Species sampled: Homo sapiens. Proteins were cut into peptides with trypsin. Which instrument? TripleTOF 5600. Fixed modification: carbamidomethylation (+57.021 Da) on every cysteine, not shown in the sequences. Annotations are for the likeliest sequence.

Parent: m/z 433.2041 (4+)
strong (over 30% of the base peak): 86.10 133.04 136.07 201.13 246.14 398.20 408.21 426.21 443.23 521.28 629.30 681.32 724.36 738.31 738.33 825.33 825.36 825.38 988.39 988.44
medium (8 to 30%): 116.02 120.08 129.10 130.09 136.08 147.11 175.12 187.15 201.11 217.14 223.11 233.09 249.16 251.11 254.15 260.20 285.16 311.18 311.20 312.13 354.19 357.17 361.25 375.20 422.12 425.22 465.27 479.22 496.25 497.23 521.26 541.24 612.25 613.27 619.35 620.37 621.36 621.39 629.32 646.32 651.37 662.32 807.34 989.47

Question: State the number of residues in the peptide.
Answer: Peptide length = 16 residues.

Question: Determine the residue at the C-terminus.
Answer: Lysine, i.e. K.

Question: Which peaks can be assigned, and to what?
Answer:
y1 147.11
y2 260.20
y3 361.25
y4 521.28
y5 681.32
y6 738.33
y7 825.36
y8 988.44
b5 443.23
b7 629.30
y1-H2O 129.10
y1-NH3 130.09
y7-H2O 807.34
b3-H2O 254.15
b5-H2O 425.22
b5-NH3 426.21
b6-H2O 496.25
b6-NH3 497.23
b8-H2O 724.36
internal LNG 285.16
internal DIYS 479.22
imm L/I 86.10
imm Y 136.07

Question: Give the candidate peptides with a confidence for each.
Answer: ASLNGADIYSGCCTLK (99%)

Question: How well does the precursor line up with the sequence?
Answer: The theoretical value, m/z 433.2026, yields a relative error of +3.6 ppm.

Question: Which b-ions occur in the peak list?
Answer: b5 and b7.